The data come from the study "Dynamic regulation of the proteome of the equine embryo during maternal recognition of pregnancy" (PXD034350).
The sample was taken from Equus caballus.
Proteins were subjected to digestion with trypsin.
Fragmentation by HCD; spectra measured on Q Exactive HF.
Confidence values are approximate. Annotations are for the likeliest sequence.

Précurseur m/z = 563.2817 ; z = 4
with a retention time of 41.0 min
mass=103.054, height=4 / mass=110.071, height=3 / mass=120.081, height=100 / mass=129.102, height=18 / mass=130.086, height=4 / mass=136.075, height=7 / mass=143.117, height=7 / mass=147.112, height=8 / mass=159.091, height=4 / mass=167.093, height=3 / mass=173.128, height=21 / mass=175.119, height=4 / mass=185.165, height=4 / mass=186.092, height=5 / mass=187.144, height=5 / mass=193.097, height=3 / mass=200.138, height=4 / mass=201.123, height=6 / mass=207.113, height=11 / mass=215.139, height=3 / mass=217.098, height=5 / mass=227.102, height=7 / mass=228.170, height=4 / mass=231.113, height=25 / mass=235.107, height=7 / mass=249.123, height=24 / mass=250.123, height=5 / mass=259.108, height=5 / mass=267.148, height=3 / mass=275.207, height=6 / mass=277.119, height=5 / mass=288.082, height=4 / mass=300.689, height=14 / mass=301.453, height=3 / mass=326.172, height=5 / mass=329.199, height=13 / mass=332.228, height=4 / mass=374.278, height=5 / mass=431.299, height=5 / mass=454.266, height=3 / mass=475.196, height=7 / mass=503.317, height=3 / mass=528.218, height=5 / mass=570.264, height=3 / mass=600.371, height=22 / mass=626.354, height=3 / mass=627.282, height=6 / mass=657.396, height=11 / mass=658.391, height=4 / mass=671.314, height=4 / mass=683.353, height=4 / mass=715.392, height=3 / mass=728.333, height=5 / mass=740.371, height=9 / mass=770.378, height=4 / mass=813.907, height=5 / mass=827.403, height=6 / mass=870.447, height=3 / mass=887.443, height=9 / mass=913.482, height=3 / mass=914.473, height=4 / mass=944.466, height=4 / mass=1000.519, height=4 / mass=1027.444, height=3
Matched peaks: y1 +K (147.112) | y2 +K (275.207) | y3 +V (374.278) | y4 +E (503.317) | y5 +P (600.371) | y5++ (300.689) | y6 +D (715.392) | y8 +GD (887.443) | y9 +L (1000.519) | y13++ (740.371) | y14++ +F (813.907) | y15++ +L (870.447) | b2 +EF (277.119) | y1-H2O (129.102) | y1-NH3 (130.086) | b2-H2O (259.108) | a2 (249.123) | SL-CO internal (173.128) | SL internal (201.123) | FS-CO internal (207.113) | FS-H2O internal (217.098) | PE internal (227.102) | VK internal (228.170) | FS internal (235.107) | GDD internal (288.082) | PEV internal (326.172) | PEVK internal (454.266) | FDH(cam)A internal (528.218) | LFDH(cam) internal (570.264) | imm(H) (110.071) | imm(F) (120.081)
Putative peptide: EFFSLFDH(cam)AVLGDDPEVKK, 30% or EFFSLFDHAVLGD(cam)DPEVKK, 25% or EFFSLFD(cam)HAVLGDDPEVKK, 15%
Positional isomers that this scan does not fully resolve.
Measured neutral mass: 2249.098 Da